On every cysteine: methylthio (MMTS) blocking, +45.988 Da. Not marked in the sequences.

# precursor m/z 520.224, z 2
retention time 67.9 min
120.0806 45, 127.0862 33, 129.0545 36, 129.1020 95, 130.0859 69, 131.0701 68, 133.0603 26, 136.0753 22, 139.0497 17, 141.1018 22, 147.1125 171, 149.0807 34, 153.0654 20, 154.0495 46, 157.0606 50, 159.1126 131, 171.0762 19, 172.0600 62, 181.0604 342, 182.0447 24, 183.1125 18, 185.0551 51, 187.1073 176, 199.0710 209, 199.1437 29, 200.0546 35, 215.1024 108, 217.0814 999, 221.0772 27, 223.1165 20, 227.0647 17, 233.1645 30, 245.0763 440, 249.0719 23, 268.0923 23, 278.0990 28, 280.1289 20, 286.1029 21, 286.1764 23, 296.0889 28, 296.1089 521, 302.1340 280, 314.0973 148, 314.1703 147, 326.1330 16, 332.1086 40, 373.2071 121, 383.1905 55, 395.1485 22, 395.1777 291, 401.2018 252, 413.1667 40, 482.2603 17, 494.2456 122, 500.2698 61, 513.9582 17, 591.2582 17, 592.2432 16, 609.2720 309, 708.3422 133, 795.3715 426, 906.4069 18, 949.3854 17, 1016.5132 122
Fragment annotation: 217.0814 -> a2; 296.1089 -> y2; 245.0763 -> b2; 795.3715 -> y7; 609.2720 -> y5; 395.1777 -> y3; 302.1340 -> SVD internal; 401.2018 -> SVDV internal; 187.1073 -> SV internal; 147.1125 -> y1; 314.0973 -> b3-H2O; 314.1703 -> VDV internal; 708.3422 -> y6; 159.1126 -> SV-CO internal; 494.2456 -> y4; 215.1024 -> VD internal; 129.1020 -> y1-H2O; 130.0859 -> y1-NH3; 413.1667 -> b4-H2O; 332.1086 -> b3; 199.1437 -> VV internal; 278.0990 -> y2-H2O; 221.0772 -> VC-CO internal; 249.0719 -> VC internal; 906.4069 -> y8-H2O; 227.0647 -> b2-H2O; 591.2582 -> y5-H2O; 592.2432 -> y5-NH3
Candidate: DESVDVVCK (prob. 99%)
Calculated mass: 1038.4362 Da

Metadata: Origin (species): Marchantia polymorpha. Proteolysis: trypsin. The mass spectrometer used was Orbitrap Exploris 480, with HCD as the fragmentation method.